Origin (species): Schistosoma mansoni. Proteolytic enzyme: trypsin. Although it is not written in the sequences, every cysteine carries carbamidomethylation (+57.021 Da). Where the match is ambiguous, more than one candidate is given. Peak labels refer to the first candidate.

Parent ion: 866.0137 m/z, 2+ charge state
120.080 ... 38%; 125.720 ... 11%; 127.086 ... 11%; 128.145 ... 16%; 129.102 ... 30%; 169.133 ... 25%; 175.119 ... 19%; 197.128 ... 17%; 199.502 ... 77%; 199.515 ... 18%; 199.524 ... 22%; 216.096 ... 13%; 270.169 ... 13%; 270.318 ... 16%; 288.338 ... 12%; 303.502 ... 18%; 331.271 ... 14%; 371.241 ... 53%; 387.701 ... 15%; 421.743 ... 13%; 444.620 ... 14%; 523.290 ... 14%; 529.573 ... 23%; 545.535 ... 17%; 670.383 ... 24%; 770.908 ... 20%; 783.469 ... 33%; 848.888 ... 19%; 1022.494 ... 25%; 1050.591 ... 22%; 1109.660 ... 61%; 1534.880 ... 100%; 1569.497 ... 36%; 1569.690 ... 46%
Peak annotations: 175.119 y1 +R; 371.241 y3 +VP; 670.383 y6 +LAD; 783.469 y7 +I; 1109.660 y10 +LNV; 1534.880 y14; 197.128 b2 +VP; 169.133 a2
Top candidate: VPPTNILNVILADVPR (confidence 90%)
PTMs: none | Chemical formula: C79H135N21O22 | Calculated mass: 1730.0091 Da | Precursor mass error: +2.2 ppm | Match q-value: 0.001 | Measured neutral mass: 1730.013 Da | Order taken from the database: V1-P2, P3-I6, L7-V9, L11-D13, V14-P15